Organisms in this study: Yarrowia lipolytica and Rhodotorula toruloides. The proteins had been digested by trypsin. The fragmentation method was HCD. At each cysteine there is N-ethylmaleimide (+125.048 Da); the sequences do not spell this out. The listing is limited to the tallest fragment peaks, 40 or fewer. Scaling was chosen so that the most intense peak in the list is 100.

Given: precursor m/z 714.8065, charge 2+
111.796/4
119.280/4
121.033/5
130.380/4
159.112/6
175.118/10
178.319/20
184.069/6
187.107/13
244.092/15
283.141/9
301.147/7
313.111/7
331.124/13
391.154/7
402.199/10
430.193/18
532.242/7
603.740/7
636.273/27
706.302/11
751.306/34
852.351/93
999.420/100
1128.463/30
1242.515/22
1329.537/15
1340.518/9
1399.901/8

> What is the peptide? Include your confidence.
1. VSNEFTDNMSER, high, 99%

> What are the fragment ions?
y1 (175.118), y5 (636.273), y6 (751.306), y7 (852.351), y8 (999.420), y9 (1128.463), y10 (1242.515), y11 (1329.537), b2 (187.107), b3 (301.147), b4 (430.193), b3-18 (283.141), a2 (159.112), a4 (402.199), precursor-17(2+) (706.302), internal NE (244.092), internal SNE (331.124)

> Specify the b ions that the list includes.
b2, b3 and b4.